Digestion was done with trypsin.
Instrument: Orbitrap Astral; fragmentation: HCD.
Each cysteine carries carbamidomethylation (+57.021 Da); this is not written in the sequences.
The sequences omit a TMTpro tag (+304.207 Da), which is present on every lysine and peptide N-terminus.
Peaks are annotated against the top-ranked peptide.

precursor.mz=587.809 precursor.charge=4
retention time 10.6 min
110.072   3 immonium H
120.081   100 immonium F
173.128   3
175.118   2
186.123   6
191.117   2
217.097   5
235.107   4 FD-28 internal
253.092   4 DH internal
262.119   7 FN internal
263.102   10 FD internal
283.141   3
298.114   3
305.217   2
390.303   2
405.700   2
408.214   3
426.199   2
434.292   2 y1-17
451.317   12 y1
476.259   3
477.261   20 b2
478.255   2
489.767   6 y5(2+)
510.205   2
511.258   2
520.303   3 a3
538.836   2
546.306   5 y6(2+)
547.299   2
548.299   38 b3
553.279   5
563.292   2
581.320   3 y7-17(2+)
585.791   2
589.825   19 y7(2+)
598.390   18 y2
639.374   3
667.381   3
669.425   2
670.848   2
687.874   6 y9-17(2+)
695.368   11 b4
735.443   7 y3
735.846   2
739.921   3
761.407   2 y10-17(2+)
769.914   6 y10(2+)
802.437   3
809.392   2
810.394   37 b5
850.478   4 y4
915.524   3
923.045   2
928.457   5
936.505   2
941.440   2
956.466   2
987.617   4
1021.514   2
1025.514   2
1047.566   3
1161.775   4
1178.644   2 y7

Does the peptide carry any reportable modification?
No.

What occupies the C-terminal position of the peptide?
Lysine (K)

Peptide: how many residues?
Residue count: 15.

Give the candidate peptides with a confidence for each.
GDAFDFNVSLQDHFK
Posterior probability: 99%
Could also be: -

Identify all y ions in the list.
y1, y2, y3, y4, y5, y6, y7 and y10.